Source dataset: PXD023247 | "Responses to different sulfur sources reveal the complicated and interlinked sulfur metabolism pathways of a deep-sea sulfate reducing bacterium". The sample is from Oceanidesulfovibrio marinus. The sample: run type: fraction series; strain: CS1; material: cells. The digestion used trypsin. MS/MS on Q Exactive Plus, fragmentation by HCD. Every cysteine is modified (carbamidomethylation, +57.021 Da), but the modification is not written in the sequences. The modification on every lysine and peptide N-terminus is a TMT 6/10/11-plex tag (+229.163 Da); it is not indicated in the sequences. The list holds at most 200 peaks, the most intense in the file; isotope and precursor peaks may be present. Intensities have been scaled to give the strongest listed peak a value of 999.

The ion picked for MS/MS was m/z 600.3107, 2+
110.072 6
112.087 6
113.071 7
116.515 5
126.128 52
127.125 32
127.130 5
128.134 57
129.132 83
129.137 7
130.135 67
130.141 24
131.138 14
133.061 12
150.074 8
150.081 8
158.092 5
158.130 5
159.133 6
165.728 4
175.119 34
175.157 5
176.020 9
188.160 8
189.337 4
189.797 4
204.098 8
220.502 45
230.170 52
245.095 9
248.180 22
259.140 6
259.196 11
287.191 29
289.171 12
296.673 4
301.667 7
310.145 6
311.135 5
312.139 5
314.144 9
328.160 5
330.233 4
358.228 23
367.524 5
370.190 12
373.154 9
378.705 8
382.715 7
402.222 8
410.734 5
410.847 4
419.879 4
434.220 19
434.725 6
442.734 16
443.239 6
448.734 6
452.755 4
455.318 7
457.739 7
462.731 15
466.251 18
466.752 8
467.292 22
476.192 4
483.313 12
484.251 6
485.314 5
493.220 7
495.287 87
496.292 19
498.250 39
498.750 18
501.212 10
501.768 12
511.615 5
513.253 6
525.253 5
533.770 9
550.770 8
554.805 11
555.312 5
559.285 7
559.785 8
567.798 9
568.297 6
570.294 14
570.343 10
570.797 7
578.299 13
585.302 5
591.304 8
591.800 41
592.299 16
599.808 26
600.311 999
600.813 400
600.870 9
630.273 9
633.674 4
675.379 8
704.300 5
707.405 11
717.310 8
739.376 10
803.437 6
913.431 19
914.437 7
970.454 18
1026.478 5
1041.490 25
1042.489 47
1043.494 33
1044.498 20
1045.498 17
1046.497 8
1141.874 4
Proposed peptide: GPVSHGCTR (confident, 99%)
Modified residues: only the fixed ones; Chemical formula: C46[13C]4H83N16[15N]O15S; Precursor error: -0.9 ppm; Matched intensity: 68%; Cleavages seen: 7 of 8; Observed mass: 1198.607 Da; Order not fixed by the main ion series: P2-V3
Annotated peaks: 110.07 [H immonium] | 112.09 [R-NH3 immonium] | 126.13 [tag reporter] | 127.13 [tag reporter] | 127.13 [tag reporter] | 128.13 [tag reporter] | 129.13 [tag reporter] | 129.14 [tag reporter] | 130.14 [tag reporter] | 130.14 [tag reporter] | 131.14 [tag reporter] | 158.09 [y1-NH3] | 175.12 [y1] | 230.17 [intact tag] | 259.14 [y2-NH3] | 259.20 [a1] | 287.19 [b1] | 382.72 [b6 2+] | 455.32 [a3] | 462.73 [b7 2+] | 476.19 [y4-NH3] | 483.31 [b3] | 493.22 [y4] | 513.25 [b8 2+] | 570.34 [b4] | 591.30 [precursor-H2O 2+] | 591.80 [precursor-NH3 2+] | 592.30 [precursor-NH3 2+ M+1] | 600.31 [precursor 2+] | 600.81 [precursor 2+ M+1] | 630.27 [y5] | 707.41 [b5] | 717.31 [y6] | 913.43 [y8] | 914.44 [y8 M+1]